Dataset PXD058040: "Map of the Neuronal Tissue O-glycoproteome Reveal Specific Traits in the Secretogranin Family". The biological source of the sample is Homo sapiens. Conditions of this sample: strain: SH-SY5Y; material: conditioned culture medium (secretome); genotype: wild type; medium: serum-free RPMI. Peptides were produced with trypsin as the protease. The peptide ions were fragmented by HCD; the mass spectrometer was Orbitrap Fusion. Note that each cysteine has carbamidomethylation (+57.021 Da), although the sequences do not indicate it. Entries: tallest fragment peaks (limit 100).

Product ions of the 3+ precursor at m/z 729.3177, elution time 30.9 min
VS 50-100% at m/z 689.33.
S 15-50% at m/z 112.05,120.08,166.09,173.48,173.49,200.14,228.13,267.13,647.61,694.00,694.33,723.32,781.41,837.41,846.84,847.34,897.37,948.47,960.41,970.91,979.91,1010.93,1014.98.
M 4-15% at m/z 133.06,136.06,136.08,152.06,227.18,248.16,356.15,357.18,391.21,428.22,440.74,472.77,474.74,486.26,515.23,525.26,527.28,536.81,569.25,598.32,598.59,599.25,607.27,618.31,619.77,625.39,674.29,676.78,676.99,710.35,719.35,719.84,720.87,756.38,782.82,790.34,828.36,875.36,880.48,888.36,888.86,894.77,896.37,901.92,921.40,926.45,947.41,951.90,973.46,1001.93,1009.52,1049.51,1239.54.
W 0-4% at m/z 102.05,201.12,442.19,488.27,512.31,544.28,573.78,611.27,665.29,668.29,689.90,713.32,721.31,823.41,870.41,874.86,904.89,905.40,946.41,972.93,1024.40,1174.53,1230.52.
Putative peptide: NIPQM(ox)SFDDTEREPDQTF [about even, 60%]
Observed mass: 2184.931 Da
Annotation:
166.09	y(1)+
267.13	y(2)+
607.27	y(5)+
979.91	y(16)++
228.13	b(2)+
790.34	b(13)++
896.37	b(15)++
960.41	b(16)++
1010.93	b(17)++
970.91	y(16)-H2O++
951.90	b(16)-NH3++
1001.93	b(17)-H2O++
200.14	a(2)+
723.32	parent-H2O+++
442.19	int PDQT
102.05	imm. E
120.08	imm. F